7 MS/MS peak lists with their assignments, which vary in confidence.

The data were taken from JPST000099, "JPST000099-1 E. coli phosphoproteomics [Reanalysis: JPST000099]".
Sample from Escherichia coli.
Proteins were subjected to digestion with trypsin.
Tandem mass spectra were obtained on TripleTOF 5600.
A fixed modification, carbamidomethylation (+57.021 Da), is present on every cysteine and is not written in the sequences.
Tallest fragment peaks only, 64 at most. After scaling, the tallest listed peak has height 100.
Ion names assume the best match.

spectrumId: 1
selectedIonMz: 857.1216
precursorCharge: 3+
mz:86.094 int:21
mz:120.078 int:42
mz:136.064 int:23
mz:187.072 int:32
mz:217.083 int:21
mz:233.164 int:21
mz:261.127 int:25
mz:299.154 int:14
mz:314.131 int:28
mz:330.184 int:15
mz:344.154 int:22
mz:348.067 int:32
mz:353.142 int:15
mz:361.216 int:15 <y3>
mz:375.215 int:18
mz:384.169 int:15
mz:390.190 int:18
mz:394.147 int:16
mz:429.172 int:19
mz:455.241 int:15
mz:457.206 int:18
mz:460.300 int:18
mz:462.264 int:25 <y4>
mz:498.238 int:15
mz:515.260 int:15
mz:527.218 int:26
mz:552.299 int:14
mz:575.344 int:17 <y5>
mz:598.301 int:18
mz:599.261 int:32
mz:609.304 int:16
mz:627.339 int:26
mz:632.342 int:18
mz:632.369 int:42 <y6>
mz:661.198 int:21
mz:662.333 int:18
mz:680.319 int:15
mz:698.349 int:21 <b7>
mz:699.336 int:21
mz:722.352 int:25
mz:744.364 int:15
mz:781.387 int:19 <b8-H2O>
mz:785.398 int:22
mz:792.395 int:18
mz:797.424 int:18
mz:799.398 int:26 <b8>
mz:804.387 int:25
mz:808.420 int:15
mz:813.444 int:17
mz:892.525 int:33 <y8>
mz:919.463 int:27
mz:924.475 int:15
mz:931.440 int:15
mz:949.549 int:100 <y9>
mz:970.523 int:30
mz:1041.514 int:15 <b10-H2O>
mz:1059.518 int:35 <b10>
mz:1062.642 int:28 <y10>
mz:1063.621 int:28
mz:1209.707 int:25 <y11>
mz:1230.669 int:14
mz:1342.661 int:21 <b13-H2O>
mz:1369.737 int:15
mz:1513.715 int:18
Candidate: DGPTDLVTPYLSTFLGFIGITDVK
How sure: 0.90
Mass error: +2.6 ppm
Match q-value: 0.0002
Organism: Escherichia coli
Measured neutral mass: 2568.343 Da

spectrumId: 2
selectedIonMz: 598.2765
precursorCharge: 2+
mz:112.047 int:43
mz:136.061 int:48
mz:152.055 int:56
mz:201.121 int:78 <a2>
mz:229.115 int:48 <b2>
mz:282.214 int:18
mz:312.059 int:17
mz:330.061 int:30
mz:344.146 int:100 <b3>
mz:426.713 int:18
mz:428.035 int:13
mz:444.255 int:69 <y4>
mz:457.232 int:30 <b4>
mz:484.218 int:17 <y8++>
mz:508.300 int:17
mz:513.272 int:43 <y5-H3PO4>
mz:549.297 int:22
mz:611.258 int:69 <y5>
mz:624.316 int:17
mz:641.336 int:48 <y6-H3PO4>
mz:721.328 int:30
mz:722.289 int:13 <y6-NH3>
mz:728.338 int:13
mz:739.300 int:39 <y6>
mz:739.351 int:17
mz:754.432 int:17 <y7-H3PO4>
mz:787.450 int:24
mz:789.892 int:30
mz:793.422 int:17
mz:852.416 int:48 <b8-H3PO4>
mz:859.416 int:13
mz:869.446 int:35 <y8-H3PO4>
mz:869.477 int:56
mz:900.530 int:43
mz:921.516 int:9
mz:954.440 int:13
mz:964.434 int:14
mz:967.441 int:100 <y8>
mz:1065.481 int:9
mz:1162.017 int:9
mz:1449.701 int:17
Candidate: DIDIQS[Phospho]PTAR
How sure: 0.98
Mass error: +8.6 ppm
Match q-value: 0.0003
Organism: Escherichia coli
Measured neutral mass: 1194.538 Da

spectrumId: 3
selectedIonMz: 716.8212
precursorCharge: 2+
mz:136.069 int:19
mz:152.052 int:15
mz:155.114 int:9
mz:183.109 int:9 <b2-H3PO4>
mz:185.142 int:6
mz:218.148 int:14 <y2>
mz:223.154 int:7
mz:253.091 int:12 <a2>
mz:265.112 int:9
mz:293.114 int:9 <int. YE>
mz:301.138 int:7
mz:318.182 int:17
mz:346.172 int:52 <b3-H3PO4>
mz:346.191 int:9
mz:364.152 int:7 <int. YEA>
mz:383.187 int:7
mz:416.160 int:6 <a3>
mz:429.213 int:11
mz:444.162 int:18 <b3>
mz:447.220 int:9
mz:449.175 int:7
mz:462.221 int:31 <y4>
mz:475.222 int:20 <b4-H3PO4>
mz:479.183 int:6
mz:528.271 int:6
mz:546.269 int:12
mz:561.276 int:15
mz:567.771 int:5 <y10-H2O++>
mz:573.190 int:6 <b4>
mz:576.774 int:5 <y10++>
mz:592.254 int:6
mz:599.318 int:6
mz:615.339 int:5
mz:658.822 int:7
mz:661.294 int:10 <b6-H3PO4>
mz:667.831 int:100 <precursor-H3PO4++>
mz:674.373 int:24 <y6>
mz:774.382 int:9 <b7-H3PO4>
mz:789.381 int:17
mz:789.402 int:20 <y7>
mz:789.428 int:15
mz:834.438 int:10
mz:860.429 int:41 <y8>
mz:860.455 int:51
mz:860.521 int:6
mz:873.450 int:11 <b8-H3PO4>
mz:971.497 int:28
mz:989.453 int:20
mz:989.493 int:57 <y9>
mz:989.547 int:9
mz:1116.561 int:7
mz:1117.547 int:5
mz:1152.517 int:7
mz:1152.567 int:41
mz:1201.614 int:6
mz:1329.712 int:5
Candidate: S[Phospho]LYEADLVDEAK
How sure: 0.99
Mass error: +7.5 ppm
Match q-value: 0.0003
Organism: Escherichia coli
Measured neutral mass: 1431.628 Da

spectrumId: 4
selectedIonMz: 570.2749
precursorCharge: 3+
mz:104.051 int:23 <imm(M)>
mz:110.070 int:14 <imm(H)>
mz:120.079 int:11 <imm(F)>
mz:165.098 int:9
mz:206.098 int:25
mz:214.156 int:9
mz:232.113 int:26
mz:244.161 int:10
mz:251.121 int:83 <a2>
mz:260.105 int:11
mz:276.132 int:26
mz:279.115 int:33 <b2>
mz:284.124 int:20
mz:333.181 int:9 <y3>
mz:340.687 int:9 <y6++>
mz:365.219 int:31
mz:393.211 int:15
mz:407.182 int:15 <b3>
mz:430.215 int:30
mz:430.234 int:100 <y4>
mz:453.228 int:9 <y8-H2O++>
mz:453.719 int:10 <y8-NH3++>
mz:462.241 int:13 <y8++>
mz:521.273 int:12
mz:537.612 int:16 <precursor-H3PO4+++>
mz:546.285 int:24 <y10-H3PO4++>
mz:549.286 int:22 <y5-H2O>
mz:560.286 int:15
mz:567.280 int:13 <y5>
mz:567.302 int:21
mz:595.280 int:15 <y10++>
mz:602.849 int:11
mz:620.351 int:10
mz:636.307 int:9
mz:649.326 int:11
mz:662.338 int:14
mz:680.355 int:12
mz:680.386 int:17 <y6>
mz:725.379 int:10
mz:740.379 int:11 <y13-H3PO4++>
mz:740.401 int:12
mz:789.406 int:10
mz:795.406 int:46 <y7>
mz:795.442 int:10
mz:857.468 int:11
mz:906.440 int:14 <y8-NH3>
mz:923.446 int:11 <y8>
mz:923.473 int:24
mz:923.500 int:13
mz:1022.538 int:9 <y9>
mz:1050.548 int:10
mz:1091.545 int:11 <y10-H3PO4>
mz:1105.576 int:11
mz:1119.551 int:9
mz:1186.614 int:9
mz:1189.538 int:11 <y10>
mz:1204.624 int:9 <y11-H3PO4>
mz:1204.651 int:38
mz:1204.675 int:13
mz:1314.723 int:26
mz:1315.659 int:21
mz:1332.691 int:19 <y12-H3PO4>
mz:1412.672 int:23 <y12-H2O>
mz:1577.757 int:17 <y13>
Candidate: MFQLS[Phospho]VQDIHPGEK
How sure: 0.99
Mass error: +19.7 ppm
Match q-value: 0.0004
Organism: Escherichia coli
Measured neutral mass: 1707.803 Da

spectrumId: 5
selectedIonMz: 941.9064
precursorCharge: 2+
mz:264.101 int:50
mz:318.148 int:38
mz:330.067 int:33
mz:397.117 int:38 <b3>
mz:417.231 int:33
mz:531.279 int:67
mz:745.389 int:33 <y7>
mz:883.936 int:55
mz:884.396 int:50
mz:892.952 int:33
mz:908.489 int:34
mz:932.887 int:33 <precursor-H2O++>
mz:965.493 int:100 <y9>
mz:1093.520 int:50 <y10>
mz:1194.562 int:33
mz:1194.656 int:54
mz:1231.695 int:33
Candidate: S[Phospho]TQYETQGYTINNAGR
How sure: 0.45
Other candidates: STQY[Phospho]ETQGYTINNAGR 0.20; STQYET[Phospho]QGYTINNAGR 0.15; ST[Phospho]QYETQGYTINNAGR 0.10
These differ only in where the modification sits.
Organism: Escherichia coli
Measured neutral mass: 1881.798 Da

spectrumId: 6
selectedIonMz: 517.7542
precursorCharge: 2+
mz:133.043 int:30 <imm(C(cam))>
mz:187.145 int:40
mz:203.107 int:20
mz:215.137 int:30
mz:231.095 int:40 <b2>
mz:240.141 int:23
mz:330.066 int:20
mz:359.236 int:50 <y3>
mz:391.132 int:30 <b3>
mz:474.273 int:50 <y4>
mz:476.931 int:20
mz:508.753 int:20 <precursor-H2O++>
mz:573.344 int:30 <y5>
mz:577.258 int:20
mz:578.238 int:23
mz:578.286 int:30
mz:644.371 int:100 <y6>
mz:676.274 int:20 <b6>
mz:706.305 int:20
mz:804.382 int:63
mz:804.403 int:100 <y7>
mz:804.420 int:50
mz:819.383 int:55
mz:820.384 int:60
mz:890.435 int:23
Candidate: TECAVDAIR
How sure: 0.90
Mass error: +7.3 ppm
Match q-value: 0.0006
Organism: Escherichia coli
Measured neutral mass: 1033.494 Da

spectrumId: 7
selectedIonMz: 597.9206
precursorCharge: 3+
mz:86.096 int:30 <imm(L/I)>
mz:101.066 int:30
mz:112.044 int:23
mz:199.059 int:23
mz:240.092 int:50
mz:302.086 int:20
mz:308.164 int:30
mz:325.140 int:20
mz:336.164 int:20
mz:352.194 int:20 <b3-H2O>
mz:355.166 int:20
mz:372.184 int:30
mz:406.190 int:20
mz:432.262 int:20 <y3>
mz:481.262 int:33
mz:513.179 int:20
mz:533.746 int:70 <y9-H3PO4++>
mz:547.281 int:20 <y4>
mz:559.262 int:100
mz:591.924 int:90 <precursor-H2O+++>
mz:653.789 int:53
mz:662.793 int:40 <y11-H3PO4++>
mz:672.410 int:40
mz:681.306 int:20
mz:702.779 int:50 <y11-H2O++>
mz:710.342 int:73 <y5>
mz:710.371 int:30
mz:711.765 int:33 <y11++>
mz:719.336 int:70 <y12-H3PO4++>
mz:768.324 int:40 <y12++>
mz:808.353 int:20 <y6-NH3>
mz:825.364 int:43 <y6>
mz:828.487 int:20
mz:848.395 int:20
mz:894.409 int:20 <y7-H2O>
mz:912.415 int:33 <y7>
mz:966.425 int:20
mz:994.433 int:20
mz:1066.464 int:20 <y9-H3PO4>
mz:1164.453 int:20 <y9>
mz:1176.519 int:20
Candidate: QQIEEAT[Phospho]SDYDREK
How sure: 0.85
Other candidates: QQIEEATS[Phospho]DYDREK 0.15
These differ only in where the modification sits.
Mass error: +2.2 ppm
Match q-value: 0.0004
Organism: Escherichia coli
Measured neutral mass: 1790.740 Da